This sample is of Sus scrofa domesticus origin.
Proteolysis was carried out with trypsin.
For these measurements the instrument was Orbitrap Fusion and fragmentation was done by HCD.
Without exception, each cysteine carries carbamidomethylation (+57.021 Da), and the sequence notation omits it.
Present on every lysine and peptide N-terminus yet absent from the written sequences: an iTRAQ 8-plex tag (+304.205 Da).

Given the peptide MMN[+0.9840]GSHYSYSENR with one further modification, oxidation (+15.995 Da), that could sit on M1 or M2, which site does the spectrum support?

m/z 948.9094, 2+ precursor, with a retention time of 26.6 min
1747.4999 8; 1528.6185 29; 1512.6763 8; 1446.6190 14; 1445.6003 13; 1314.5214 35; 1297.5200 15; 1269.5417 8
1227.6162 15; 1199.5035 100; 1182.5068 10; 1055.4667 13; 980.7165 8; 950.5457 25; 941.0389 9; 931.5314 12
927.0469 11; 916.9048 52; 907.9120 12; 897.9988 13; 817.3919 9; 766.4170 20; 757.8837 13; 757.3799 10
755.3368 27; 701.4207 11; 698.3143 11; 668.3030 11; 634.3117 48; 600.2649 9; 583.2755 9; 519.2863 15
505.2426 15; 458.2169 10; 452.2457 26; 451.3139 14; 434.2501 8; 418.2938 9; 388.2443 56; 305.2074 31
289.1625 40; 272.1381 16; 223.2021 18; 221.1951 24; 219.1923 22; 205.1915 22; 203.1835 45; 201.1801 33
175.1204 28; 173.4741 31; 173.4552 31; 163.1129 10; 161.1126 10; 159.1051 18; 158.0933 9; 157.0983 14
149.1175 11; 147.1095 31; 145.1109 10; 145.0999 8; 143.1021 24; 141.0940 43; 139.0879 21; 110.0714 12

M[+15.9949]MN[+0.9840]GSHYSYSENR, with M1 as the site. The evidence from b1+ at 452.2457 and y12+ at 1445.6003 fits M1 and not M2.

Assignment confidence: confident, 98%
Annotated peaks:
- 110.0714: immonium H
- 158.0933: y1-NH3+
- 175.1204: y1+
- 272.1381: y2-NH3+
- 289.1625: y2+
- 452.2457: b1+
- 505.2426: y4+
- 600.2649: y10++
- 668.3030: y5+
- 698.3143: b3+
- 755.3368: b4+
- 1055.4667: y8+
- 1199.5035: y10+
- 1297.5200: y11-NH3+
- 1314.5214: y11+
- 1445.6003: y12+